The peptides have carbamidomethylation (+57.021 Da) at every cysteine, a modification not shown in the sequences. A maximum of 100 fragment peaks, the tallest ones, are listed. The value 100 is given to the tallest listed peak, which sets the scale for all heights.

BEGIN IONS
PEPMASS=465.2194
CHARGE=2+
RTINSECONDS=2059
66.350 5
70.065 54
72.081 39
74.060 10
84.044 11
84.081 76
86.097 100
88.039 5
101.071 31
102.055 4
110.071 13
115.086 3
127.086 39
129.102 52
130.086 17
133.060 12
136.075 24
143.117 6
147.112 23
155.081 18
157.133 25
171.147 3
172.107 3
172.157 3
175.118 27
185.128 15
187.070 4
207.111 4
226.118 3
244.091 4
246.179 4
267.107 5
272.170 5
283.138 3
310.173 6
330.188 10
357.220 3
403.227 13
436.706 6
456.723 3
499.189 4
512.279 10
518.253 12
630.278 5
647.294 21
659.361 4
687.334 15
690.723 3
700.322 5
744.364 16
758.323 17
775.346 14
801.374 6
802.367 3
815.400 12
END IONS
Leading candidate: GPQEDLDR
Est. probability: 99%
Modified residues: none
Chemical formula: C37H60N12O16
Monoisotopic mass: 928.4250 Da
Share of listed intensity explained: 45%
Protein match: Malonyl-CoA-acyl carrier protein transacylase, mitochondrial (Mcat, Q8R3F5)
Taxon: Mus musculus
Neutral mass: 928.424 Da
Order taken from the database: L6-D7
What each peak is:
| m/z | ion |
|---|---|
| 175.12 | y1+ |
| 403.23 | y3+ |
| 518.25 | y4+ |
| 647.29 | y5+ |
| 775.35 | y6+ |
| 436.71 | y7++ |
| 155.08 | b2+ |
| 283.14 | b3+ |
| 758.32 | y6-NH3+ |
| 127.09 | a2+ |
| 70.07 | imm. P |
| 84.04 | imm. E-H2O |
| 86.10 | imm. L/I |
| 88.04 | imm. D |
| 101.07 | imm. Q |
| 102.06 | imm. E |

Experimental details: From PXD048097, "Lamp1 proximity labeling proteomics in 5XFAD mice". Source organism: Mus musculus. Protease: trypsin. The measurements used Q Exactive as the mass spectrometer and HCD for fragmentation.